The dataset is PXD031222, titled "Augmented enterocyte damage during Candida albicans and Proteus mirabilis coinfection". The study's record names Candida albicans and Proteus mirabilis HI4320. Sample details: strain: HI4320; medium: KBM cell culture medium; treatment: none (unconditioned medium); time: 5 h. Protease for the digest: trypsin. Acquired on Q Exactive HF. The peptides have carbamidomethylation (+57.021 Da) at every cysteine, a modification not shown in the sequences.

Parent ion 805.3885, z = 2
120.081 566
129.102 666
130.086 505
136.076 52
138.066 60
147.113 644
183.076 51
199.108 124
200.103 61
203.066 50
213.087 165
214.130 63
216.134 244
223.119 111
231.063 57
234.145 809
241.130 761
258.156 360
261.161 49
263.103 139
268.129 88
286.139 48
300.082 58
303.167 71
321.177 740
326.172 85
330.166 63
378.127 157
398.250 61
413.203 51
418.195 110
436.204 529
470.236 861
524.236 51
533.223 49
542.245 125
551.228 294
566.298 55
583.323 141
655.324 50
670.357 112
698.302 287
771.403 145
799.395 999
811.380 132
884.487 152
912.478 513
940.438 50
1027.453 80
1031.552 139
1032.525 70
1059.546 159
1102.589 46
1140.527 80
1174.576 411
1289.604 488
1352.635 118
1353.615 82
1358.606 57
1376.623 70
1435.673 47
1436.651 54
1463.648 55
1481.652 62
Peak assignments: 120.081 [imm F] | 129.102 [y1-H2O] | 130.086 [y1-NH3] | 147.113 [y1] | 203.066 [int(DS)] | 213.087 [int(PD)] | 216.134 [y2-H2O] | 231.063 [int(DD)] | 234.145 [y2] | 241.130 [b2-NH3] | 258.156 [b2] | 261.161 [int(IF)] | 263.103 [int(FD)] | 303.167 [y3-H2O] | 321.177 [y3] | 326.172 [int(PDL)] | 330.166 [int(LSE)] | 378.127 [int(FDD)] | 413.203 [int(PDLS)] | 418.195 [y4-H2O] | 436.204 [y4] | 470.236 [b4] | 533.223 [y5-H2O] | 542.245 [int(PDLSE)] | 551.228 [y5] | 566.298 [b5-NH3] | 583.323 [b5] | 670.357 [b6] | 698.302 [y6] | 771.403 [a7] | 799.395 [b7] | 811.380 [y7] | 884.487 [a8] | 912.478 [b8] | 940.438 [y8] | 1027.453 [y9] | 1031.552 [a9] | 1059.546 [b9] | 1140.527 [y10] | 1174.576 [b10] | 1289.604 [b11] | 1352.635 [y12] | 1358.606 [b12-H2O] | 1376.623 [b12] | 1435.673 [a13] | 1463.648 [b13]
ID: TRPDLSEIFDDSSK
Reliability: firm
Modified residues: none
Mass error: -0.4 ppm
Species: Proteus mirabilis
Precursor neutral mass: 1608.762 Da